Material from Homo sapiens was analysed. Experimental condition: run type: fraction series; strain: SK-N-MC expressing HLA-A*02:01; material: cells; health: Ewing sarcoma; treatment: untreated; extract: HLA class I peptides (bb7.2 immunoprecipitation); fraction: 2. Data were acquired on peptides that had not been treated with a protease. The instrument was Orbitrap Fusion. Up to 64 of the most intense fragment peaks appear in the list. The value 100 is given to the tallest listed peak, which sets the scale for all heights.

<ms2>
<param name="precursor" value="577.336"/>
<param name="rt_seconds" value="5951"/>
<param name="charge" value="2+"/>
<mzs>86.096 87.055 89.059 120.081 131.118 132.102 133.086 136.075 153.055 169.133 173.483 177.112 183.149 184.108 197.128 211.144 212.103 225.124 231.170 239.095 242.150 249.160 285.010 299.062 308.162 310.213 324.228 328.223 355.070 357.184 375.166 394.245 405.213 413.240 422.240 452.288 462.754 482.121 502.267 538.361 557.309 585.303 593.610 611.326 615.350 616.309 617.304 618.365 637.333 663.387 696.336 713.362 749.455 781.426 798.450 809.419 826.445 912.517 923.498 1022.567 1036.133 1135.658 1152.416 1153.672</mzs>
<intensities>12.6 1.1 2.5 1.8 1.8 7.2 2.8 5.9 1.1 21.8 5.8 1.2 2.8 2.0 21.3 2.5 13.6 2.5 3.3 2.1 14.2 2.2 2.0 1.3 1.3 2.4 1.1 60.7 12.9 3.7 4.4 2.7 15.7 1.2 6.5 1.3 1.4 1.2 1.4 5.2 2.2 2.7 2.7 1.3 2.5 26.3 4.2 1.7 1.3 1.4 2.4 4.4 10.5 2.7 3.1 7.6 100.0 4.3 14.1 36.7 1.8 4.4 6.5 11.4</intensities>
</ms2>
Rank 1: LQYPNPLPVL
Match confidence: 0.99
Not ruled out: none
Share of listed intensity explained: 81%
Cleavages seen: 8 of 9
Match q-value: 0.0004
From protein: Vam6/Vps39-like protein (VPS39, Q96JC1)
Protein positions: 395-404
Species: Homo sapiens
Neutral mass: 1152.657 Da
Identified fragments:
* 132.102 = y1
* 231.170 = y2
* 328.223 = y3
* 538.361 = y5
* 749.455 = y7
* 912.517 = y8
* 242.150 = b2
* 405.213 = b3
* 502.267 = b4
* 616.309 = b5
* 713.362 = b6
* 826.445 = b7
* 923.498 = b8
* 1022.567 = b9
* 310.213 = y3-H2O
* 225.124 = b2-NH3
* 696.336 = b6-NH3
* 809.419 = b7-NH3
* 798.450 = a7
* 169.133 = int(PV-CO)
* 183.149 = int(PL-CO)
* 184.108 = int(PN-CO)
* 197.128 = int(PV)
* 211.144 = int(PL)
* 212.103 = int(PN)
* 375.166 = int(YPN)
* 422.240 = int(PNPL)
* 618.365 = int(PNPLPV)
* 86.096 = imm. L/I
* 87.055 = imm. N
* 136.075 = imm. Y